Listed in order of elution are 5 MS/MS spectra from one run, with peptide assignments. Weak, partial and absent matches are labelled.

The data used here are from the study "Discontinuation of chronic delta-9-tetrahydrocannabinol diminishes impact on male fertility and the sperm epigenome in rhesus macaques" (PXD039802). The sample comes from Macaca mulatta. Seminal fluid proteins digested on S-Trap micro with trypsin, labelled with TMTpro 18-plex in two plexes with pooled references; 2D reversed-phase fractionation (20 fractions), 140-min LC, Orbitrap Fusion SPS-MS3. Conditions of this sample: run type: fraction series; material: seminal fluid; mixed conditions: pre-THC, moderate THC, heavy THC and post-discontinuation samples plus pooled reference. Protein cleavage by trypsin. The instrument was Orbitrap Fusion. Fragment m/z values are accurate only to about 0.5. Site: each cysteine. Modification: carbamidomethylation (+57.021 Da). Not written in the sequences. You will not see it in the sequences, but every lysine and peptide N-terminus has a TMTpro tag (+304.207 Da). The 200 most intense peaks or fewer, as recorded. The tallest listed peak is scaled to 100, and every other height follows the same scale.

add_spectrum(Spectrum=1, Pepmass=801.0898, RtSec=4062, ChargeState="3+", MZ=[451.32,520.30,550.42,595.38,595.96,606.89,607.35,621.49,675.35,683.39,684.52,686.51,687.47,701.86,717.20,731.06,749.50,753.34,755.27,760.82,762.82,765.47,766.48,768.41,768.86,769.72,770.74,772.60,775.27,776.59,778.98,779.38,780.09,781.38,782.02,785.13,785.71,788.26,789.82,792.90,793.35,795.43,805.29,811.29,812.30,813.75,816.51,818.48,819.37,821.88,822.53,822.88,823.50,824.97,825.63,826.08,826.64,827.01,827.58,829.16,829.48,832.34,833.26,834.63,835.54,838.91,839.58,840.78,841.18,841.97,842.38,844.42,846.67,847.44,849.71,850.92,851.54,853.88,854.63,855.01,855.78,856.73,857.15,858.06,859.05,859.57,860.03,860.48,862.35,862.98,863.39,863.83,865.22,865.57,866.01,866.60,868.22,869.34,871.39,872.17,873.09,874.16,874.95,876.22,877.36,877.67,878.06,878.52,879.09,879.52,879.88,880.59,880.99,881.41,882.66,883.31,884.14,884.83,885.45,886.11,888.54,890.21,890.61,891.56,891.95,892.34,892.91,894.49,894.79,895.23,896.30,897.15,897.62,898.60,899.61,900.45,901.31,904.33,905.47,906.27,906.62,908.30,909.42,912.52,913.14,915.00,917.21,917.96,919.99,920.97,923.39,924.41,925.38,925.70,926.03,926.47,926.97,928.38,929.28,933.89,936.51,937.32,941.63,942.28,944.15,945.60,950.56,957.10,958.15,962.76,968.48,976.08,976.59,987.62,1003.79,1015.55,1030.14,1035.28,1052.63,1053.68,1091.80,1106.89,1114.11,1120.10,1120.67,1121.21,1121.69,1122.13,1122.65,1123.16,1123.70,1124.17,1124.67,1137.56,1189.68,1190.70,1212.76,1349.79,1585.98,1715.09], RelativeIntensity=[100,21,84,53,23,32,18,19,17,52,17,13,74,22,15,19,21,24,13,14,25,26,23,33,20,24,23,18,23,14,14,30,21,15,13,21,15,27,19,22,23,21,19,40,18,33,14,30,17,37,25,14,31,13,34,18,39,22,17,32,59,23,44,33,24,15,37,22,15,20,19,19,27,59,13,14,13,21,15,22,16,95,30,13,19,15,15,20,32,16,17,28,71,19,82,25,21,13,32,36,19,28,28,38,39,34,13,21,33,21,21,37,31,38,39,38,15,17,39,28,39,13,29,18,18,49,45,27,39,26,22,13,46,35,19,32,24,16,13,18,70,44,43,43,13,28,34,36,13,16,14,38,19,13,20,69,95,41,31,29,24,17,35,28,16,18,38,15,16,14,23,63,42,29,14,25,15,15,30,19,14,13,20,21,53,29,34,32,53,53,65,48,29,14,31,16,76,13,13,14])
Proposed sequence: unidentified

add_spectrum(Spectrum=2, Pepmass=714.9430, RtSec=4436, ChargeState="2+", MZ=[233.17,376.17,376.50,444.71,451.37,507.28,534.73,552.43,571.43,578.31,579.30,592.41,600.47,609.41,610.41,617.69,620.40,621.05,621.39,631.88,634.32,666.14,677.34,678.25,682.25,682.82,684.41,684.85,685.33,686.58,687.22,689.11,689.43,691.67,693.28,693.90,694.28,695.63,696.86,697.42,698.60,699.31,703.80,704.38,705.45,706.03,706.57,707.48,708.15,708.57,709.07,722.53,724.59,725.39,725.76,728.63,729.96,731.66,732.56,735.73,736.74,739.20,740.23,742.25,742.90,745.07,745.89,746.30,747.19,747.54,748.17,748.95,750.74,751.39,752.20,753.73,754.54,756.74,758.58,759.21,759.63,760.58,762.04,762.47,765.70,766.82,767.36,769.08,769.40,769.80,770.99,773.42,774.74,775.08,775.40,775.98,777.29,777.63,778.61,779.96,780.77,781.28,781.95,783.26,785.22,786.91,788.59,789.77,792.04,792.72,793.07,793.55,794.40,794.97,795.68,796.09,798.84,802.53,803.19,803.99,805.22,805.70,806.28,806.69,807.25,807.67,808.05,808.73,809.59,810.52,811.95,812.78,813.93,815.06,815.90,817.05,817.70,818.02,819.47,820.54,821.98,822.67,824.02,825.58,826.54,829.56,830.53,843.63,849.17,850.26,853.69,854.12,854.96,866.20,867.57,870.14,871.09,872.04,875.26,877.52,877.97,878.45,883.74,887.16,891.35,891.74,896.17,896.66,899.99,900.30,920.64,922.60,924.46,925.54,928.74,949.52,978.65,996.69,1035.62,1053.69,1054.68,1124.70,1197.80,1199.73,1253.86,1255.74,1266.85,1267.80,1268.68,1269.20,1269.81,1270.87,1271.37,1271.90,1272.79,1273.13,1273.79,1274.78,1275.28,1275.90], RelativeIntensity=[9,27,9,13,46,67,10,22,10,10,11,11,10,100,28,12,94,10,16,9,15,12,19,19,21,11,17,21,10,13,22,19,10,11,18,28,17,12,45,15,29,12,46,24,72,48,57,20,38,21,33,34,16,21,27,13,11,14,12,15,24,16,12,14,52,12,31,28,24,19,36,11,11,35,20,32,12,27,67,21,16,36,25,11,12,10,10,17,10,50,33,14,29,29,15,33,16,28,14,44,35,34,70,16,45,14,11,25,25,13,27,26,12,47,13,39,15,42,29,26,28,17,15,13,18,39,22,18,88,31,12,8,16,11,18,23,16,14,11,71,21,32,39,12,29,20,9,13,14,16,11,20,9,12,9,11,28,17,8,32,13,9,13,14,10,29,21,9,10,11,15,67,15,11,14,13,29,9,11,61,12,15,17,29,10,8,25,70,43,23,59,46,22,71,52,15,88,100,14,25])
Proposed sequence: no confident match

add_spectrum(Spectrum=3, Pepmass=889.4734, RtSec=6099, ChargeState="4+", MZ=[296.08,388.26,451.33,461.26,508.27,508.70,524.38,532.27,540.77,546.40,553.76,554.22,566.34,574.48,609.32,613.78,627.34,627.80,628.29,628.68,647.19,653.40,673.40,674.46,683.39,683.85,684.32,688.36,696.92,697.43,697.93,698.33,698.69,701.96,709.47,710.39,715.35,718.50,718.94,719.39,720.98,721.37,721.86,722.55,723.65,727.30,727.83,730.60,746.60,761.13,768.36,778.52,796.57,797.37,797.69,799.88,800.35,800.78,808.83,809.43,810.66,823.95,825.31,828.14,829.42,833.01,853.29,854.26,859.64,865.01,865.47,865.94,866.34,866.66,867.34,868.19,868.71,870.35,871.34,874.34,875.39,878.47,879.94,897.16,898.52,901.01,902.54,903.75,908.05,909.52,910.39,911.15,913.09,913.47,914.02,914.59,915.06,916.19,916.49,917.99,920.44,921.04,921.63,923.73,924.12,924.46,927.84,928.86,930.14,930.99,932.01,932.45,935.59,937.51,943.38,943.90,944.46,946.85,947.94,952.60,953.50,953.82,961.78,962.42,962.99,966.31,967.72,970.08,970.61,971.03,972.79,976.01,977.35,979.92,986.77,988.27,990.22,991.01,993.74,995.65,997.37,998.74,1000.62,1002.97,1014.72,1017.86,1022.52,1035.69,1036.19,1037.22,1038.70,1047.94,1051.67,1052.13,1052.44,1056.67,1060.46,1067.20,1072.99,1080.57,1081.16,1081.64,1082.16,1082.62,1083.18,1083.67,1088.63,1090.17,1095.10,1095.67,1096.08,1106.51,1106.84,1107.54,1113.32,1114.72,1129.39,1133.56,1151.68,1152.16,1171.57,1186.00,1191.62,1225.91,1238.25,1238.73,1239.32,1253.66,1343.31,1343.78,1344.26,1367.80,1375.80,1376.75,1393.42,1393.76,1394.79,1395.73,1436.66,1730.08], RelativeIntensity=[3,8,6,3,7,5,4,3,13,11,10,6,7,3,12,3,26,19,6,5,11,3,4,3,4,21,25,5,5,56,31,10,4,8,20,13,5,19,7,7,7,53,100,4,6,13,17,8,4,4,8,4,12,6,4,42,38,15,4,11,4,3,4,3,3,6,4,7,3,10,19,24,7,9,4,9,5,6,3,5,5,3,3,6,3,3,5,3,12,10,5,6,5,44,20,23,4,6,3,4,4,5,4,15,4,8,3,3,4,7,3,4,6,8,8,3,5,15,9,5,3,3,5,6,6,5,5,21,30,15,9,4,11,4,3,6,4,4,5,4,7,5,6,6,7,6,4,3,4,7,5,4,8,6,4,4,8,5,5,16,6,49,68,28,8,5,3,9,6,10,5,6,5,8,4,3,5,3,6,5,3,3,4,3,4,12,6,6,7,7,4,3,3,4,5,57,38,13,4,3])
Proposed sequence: NINNCWFLSYIKPSEPICGSDK
Confidence in the match: 99%
Ions assigned: y1+ = 451.33, b2+ = 532.27, y7++ = 540.77, y2+ = 566.34, b7++ = 627.34, y12+++ = 647.19, y3+ = 653.40, b8++ = 683.85, y10++ = 697.43, b11++ = 865.47, y5+ = 870.35, y5+ 13C = 871.34, y11++ = 913.47, b5+ = 920.44, y12++ = 970.08, y13++ = 1051.67, y7+ = 1080.57, b12++ = 1081.64, b6+ = 1106.51, b7+ = 1253.66, y10+ = 1393.76, y10+ 13C = 1394.79

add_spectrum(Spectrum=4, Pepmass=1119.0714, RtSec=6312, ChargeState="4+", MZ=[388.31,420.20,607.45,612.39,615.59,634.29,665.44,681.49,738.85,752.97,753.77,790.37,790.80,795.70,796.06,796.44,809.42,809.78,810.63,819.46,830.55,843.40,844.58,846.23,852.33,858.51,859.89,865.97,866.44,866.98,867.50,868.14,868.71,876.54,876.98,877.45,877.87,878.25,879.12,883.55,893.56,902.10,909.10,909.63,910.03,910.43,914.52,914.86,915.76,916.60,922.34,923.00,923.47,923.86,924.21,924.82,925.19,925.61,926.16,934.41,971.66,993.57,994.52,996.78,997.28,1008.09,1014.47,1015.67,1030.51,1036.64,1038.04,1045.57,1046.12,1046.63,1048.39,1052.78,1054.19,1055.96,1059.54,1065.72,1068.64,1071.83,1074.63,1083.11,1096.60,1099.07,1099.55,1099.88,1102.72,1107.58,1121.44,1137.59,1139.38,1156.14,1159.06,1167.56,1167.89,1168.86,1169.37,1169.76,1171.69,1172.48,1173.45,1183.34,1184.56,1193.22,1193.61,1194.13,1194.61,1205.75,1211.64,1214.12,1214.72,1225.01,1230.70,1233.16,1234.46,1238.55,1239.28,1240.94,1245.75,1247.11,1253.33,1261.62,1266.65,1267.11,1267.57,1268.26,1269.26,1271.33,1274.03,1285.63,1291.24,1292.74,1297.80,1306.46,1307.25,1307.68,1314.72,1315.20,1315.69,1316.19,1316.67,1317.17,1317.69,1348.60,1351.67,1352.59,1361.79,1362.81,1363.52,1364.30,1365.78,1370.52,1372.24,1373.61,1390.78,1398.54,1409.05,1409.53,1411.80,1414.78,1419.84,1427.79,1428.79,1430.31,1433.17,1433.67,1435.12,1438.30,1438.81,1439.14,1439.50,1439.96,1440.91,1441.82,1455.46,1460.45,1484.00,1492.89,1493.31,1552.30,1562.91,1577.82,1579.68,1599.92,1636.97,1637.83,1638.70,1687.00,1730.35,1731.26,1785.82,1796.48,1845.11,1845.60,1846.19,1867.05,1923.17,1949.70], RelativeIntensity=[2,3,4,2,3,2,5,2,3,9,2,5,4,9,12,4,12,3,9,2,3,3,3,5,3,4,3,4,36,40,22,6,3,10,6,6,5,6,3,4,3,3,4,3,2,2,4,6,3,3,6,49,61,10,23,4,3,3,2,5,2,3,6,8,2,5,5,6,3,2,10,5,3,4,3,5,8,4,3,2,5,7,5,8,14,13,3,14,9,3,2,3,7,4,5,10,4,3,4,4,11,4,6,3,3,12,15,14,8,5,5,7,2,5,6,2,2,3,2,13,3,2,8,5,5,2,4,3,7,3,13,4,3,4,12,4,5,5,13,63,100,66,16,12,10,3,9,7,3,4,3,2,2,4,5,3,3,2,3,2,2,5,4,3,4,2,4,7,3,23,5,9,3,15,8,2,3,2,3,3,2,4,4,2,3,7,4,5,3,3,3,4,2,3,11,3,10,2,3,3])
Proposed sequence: DYKPTCMLNIPFPCNFDDFQFCGNKK
Confidence in the match: 95%
Ions assigned: b1+ = 420.20, b7++ = 752.97, y14+++ = 796.06, b8++ = 809.42, b9++ = 866.44, y9++ = 876.54, y2+ = 883.55, b10++ = 923.47, b3+ = 1015.67, y14++ = 1193.22, y5+ = 1214.72, y24+++ = 1297.80, y16++ = 1315.20, y8+ = 1636.97, b10+ = 1845.11, y10+ = 1867.05

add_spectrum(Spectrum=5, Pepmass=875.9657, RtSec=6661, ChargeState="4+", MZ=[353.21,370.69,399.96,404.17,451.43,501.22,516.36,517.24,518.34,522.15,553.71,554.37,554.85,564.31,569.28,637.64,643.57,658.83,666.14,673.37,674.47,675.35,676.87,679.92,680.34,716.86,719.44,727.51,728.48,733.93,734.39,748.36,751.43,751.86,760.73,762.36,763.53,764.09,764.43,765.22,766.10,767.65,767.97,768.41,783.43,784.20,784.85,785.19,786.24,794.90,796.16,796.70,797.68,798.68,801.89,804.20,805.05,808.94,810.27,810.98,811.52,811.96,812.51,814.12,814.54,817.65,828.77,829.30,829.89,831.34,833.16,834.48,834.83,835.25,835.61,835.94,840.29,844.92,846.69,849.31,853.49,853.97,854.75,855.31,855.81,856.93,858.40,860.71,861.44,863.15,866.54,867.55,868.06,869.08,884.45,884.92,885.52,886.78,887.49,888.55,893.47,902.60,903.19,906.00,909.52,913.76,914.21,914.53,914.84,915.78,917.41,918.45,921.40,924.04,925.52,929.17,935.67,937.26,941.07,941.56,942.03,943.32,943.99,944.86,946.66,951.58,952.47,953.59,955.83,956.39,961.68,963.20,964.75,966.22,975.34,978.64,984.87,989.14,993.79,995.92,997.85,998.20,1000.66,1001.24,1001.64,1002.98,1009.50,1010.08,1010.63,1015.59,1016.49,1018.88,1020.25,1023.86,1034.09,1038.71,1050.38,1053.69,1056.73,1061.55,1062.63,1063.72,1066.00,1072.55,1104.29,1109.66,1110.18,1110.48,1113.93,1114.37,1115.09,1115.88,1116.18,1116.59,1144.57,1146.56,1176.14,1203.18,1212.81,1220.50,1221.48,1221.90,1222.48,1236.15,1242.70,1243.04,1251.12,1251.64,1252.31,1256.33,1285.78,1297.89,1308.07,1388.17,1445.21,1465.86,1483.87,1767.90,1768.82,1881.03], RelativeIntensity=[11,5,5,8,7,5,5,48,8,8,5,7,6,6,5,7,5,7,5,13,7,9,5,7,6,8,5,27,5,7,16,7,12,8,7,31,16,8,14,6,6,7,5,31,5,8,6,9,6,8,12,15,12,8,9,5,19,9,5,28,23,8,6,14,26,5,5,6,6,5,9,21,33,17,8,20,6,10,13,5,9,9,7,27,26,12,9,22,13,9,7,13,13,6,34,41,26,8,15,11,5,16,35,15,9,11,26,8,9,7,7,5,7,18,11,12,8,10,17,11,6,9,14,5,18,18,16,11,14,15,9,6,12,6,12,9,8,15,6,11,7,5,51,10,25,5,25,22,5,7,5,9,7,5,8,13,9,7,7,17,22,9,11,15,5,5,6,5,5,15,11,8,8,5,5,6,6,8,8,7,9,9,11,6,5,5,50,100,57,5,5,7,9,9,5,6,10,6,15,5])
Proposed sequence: VLPICLPDASIHLPPNTHCWISGWGSIR
Confidence in the match: 99%
Ions assigned: b1+ = 404.17, b2+ = 517.24, b2+ 13C = 518.34, y6+ = 675.35, b4+ = 727.51, b4+ 13C = 728.48, y7+ = 762.36, y7+ 13C = 763.53, b12++ = 810.98, y22+++ = 834.83, b13++ = 867.55, y15++ = 884.92, b5+ = 887.49, y16++ = 941.07, b15++ = 964.75, b6+ = 1000.66, y17++ = 1009.50, y9+ = 1061.55, y18++ = 1066.00, b8+ = 1212.81, y10+ = 1221.48, y22++ = 1251.12, b11-H2O+ = 1465.86, b11+ = 1483.87, y15+ = 1767.90, y16+ = 1881.03